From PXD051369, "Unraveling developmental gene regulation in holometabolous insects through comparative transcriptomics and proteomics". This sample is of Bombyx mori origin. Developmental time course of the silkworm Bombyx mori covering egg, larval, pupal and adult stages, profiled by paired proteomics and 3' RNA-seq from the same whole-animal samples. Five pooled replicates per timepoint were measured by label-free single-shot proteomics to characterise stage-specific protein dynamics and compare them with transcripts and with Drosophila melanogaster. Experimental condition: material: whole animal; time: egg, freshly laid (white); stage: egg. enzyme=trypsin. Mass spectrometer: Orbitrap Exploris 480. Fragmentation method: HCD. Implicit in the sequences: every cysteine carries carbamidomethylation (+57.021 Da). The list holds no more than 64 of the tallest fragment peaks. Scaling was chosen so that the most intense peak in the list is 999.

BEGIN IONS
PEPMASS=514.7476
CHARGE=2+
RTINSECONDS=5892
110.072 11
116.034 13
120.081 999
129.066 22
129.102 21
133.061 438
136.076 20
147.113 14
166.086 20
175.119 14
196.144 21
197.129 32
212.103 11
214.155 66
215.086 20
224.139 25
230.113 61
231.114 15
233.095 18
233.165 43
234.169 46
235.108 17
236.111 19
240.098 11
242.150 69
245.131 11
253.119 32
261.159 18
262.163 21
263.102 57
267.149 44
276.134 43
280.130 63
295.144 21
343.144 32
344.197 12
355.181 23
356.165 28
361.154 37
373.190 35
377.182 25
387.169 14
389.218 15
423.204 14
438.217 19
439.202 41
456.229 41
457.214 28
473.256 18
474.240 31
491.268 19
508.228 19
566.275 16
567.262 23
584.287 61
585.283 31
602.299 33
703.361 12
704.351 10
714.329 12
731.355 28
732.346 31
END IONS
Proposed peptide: QIMTQFFN (confident, 99%)
Modifications: none
Molecular formula: C47H69N11O13S
Termini: one end was not made by the enzyme
Order taken from the database: Q1-I2
Interpreted peaks: 120.081 imm F; 133.061 y1; 242.150 b2; 214.155 a2; 280.130 y2; 230.113 internal TQ; 584.287 b5-18; 263.102 y2-17; 267.149 internal FF-28; 276.134 internal QF; 456.229 b4-18; 361.154 internal MTQ; 373.190 b3; 602.299 b5; 343.144 internal MTQ-18; 474.240 b4; 732.346 b6-17; 457.214 b4-17; 731.355 b6-18; 356.165 b3-17; 377.182 internal TQF; 224.139 b2-18; 355.181 b3-18; 295.144 internal FF; 215.086 internal MT-18; 508.228 internal MTQF; 233.095 internal MT; 423.204 internal QFF; 116.034 y1-17; 212.103 internal TQ-18; 245.131 internal IM